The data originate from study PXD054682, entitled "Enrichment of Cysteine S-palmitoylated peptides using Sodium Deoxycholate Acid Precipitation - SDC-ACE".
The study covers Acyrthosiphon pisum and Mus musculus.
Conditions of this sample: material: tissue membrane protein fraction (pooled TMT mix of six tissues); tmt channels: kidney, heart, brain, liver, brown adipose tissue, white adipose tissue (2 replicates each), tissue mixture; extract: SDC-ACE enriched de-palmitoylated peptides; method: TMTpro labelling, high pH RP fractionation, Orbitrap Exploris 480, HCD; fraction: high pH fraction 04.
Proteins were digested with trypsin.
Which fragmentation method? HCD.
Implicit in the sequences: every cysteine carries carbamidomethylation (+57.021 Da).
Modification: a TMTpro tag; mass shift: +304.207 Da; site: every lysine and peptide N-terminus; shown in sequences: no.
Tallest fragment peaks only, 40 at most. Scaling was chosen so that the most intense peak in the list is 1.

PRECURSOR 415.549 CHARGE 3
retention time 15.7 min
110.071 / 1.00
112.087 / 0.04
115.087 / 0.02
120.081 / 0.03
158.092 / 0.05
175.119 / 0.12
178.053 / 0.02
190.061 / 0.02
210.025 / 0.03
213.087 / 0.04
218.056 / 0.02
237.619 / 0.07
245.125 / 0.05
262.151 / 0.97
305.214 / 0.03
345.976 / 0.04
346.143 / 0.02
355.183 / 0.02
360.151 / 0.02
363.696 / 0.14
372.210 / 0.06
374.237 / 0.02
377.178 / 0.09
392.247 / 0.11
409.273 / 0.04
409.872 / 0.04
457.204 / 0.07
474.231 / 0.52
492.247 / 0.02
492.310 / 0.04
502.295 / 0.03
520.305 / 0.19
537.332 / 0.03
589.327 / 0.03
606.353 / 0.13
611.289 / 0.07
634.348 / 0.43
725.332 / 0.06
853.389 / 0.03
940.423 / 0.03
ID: SQNHPDSR
Match confidence: 99%
Not ruled out: none
Modified residues: only the fixed ones
Calculated mass: 1243.6230 Da
Explained intensity: 87%
Bond coverage: 7 of 7
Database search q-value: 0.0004
Observed mass: 1243.625 Da
Order not shown by the fragments: none
Identified fragments:
110.071  H immonium
262.151  y2
474.231  y4
634.348  b3
520.305  b2
606.353  a3
175.119  y1
392.247  b1
377.178  y3
611.289  y5
237.619  y4^2
457.204  y4-NH3
725.332  y6
158.092  y1-NH3
245.125  y2-NH3
409.872  prec-NH3^3
213.087  int. PD
492.310  a2
112.087  R-NH3 immonium
502.295  b2-H2O
853.389  y7
305.214  intact tag
492.247  b6^2
360.151  y3-NH3